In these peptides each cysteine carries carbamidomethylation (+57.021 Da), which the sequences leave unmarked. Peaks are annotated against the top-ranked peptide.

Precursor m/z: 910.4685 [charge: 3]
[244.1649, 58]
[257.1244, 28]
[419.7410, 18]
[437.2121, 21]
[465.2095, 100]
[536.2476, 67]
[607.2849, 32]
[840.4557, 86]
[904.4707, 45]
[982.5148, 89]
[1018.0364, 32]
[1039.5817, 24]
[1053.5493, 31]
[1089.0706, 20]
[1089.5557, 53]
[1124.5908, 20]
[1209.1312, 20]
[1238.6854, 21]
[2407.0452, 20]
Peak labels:
* 244.1649 = y(2)+
* 840.4557 = y(9)+
* 1039.5817 = y(11)+
* 1238.6854 = y(13)+
* 982.5148 = y(21)++
* 1018.0364 = y(22)++
* 1053.5493 = y(23)++
* 1089.0706 = y(24)++
* 1124.5908 = y(25)++
* 257.1244 = b(2)+
* 465.2095 = b(5)-NH3+
* 536.2476 = b(6)-NH3+
* 607.2849 = b(7)-NH3+
* 904.4707 = precursor-H2O+++
ID: QQGPAAAAAPATQADAAAQAKPQAATGAPK (probable, 90%)
Elemental formula: C115H189N37O40 | Theoretical neutral mass: 2728.3893 Da | Precursor error: -2.0 ppm | Intensity explained: 83% | Cleavages seen: 10 of 29 | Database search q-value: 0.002 | Protein's organism: Paracoccus denitrificans | Order taken from the database: G3-A5, P10-A17, A18-Q19, A20-K21, P22-A28, P29-K30

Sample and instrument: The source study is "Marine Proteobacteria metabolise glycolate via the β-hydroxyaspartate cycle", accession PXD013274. Sample origin: Paracoccus denitrificans PD1222. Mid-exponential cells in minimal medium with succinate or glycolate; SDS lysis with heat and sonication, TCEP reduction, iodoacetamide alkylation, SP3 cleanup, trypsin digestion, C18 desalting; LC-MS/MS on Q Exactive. Experimental condition: strain: PD1222; material: cells; time: mid-exponential phase; extract: SDS lysate, tryptic peptides (SP3). Protein cleavage by trypsin. Instrument for these spectra: Q Exactive.